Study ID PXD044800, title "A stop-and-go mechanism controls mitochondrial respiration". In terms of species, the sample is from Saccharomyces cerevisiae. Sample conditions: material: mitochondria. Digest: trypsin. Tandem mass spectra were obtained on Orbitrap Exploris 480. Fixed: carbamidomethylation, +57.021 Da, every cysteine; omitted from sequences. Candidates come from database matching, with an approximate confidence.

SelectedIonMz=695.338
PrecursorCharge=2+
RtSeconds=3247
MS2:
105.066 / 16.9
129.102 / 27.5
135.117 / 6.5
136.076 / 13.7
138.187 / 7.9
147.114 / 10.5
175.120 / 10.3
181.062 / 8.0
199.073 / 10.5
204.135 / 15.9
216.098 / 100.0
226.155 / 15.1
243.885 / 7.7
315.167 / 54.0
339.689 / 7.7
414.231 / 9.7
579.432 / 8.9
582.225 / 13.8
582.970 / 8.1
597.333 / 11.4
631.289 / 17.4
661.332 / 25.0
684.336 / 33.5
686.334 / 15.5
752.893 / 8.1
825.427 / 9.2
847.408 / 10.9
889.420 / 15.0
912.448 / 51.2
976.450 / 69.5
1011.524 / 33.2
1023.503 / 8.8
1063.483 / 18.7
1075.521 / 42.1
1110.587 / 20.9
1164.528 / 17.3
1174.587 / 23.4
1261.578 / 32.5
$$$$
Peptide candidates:
#1 KPTSEYPYGYGK, 0.99
Modifications: none | Molecular formula: C65H92N14O20 | Theoretical neutral mass: 1388.6612 Da | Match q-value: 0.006 | Source protein: Mitochondrial metal transporter 2 (MMT2, Q08970) | Location: 186-197 | Taxon: Saccharomyces cerevisiae | Observed mass: 1388.661 Da
Fragment assignments:
ion	m/z
y1-H2O	129.10
Y immonium	136.08
y1	147.11
y2	204.14
b2	226.16
b4	414.23
y11++	631.29
y6	684.34
precursor-H2O++	686.33
y7	847.41
y8	976.45
y9	1063.48
y10	1164.53
y11	1261.58